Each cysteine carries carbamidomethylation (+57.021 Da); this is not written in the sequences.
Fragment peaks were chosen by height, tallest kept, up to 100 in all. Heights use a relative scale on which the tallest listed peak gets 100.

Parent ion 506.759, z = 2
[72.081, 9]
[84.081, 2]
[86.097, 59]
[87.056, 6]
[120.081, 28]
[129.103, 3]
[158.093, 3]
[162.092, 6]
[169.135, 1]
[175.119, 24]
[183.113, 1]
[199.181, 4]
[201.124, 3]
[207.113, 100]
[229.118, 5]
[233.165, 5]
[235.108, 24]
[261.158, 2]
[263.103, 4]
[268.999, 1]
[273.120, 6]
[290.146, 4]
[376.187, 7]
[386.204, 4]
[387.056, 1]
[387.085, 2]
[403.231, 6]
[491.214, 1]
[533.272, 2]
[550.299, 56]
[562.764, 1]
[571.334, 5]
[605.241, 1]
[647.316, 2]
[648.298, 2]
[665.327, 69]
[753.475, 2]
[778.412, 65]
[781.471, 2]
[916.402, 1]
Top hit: SFIDFLDR - confident, 99%
Chemical formula: C47H69N11O14
Explained intensity: 89%
Bond coverage: 6 of 7
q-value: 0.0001
Order not fixed by the main ion series: S1-F2
Assigned peaks:
ion	m/z
y1	175.12
y2	290.15
y3	403.23
y4	550.30
y5	665.33
y6	778.41
b2	235.11
y1-NH3	158.09
y2-NH3	273.12
y3-NH3	386.20
y4-NH3	533.27
y5-H2O	647.32
y5-NH3	648.30
a2	207.11
internal-ID-CO	201.12
internal-ID	229.12
internal-DF	263.10
internal-FID	376.19
internal-DFLD	491.21
L/I immonium	86.10
F immonium	120.08

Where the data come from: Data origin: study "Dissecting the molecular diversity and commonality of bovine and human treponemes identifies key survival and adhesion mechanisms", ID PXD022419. The digesting enzyme was trypsin. The data come from Q Exactive.